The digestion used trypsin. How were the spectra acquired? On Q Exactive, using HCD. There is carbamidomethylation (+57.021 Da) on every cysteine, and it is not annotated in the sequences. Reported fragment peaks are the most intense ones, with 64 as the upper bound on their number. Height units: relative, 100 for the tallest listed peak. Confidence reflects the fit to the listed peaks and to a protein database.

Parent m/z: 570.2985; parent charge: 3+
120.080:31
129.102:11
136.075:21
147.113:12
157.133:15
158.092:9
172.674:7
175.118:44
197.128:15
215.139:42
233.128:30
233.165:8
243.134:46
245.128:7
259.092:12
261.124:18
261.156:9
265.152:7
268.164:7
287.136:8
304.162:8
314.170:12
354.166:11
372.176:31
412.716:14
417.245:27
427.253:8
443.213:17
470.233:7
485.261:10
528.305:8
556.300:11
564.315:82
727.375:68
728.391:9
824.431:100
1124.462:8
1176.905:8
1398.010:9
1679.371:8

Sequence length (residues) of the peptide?
Its length is 14 residues.

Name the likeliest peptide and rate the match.
LEEIALTDPYFIER
Posterior probability: 0.99

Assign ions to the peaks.
175.118	y1+
304.162	y2+
417.245	y3+
564.315	y4+
727.375	y5+
824.431	y6+
412.716	y6++
470.233	y7++
243.134	b2+
372.176	b3+
485.261	b4+
556.300	b5+
158.092	y1-NH3+
287.136	y2-NH3+
354.166	b3-H2O+
215.139	a2+
528.305	a5+
233.128	int. PY-CO
259.092	int. EE
261.124	int. PY
314.170	int. EIA
427.253	int. EIAL
443.213	int. EEIA
120.080	imm(F)
136.075	imm(Y)

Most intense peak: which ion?
That peak, m/z 824.431, is y6+: the last 6 residues (PYFIER), charge 1+.

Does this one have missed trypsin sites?
None.

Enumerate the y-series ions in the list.
y1, y2, y3, y4, y5, y6 and y7.

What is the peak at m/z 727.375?
That peak, m/z 727.375, is y5+: the last 5 residues (YFIER), charge 1+.